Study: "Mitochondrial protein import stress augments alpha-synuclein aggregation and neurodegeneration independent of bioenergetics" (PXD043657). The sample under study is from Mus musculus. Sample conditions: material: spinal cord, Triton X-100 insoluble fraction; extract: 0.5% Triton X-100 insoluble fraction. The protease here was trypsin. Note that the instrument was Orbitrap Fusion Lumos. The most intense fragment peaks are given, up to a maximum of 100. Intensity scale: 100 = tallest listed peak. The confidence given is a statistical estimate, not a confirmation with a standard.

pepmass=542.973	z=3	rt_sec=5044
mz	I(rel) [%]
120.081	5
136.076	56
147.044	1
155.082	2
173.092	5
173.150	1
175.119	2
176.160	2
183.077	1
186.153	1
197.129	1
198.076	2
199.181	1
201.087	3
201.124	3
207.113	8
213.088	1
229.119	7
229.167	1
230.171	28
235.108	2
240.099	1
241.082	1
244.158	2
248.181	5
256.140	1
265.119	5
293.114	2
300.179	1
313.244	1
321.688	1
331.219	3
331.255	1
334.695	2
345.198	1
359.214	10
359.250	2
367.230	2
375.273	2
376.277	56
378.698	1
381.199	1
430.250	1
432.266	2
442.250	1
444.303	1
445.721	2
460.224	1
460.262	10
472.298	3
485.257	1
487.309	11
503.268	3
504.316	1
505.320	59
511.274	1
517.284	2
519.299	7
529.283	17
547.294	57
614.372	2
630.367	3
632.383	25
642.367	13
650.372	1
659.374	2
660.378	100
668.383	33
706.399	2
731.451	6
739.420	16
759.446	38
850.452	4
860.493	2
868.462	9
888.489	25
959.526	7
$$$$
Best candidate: [+229.1629]-ETSLVEAYEK[+229.1629]
ID confidence: firm, 99%
PTMs: a TMT 6/10/11-plex tag on the N-terminus and a TMT 6/10/11-plex tag on K10
Elemental formula: C67[13C]8H121N13[15N]2O24
Bonds covered: 9 of 9
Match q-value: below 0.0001
Protein match: Dihydropyrimidinase-related protein 5 (Dpysl5, Q9EQF6)
Ions assigned: imm Y 136.076 | int EA-CO 173.092 | int EA-H2O 183.077 | int EA 201.087 | int SL 201.124 | int AY-CO 207.113 | int VE 229.119 | intact tag 230.171 | int AY 235.108 | y2-H2O++ 244.158 | int YE-CO 265.119 | int YE 293.114 | a1 331.219 | y3++ 334.695 | b1 359.214 | y1-NH3 359.250 | y1 376.277 | a2 432.266 | b2-H2O 442.250 | b2 460.262 | y2-H2O 487.309 | y2 505.320 | a3 519.299 | b3-H2O 529.283 | b3 547.294 | a4 632.383 | b4-H2O 642.367 | y3-H2O 650.372 | b4 660.378 | y3 668.383 | a5 731.451 | y4 739.420 | b5 759.446 | y5-H2O 850.452 | a6 860.493 | y5 868.462 | b6 888.489 | b7 959.526